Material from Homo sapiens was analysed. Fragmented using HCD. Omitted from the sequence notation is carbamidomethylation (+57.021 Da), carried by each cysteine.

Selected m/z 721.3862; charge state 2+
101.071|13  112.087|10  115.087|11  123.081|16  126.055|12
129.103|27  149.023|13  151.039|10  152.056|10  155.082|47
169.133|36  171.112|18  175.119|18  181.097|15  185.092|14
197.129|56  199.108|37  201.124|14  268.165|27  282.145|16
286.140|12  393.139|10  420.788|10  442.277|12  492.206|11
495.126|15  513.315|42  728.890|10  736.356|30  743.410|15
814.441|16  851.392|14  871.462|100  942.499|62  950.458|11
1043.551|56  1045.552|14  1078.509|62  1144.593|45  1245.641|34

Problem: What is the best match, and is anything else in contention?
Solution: VPTTTAGATEAGPLR
Probability: 99%

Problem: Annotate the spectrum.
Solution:
112.087 imm. R-NH3
155.082 internal GP
169.133 a2
171.112 internal PT-CO
175.119 y1
181.097 internal PT-H2O
197.129 b2
199.108 internal PT
268.165 internal GPL
442.277 y4
513.315 y5
743.410 y7
814.441 y8
871.462 y9
942.499 y10
1043.551 y11
1144.593 y12
1245.641 y13

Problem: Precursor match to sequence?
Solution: Against the calculated m/z of 721.3859, the error is +0.4 ppm.

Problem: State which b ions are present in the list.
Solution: b2.

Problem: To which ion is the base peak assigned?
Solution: m/z 871.462 is assigned as y9, that is, the last 9 residues (GATEAGPLR), charge 1+.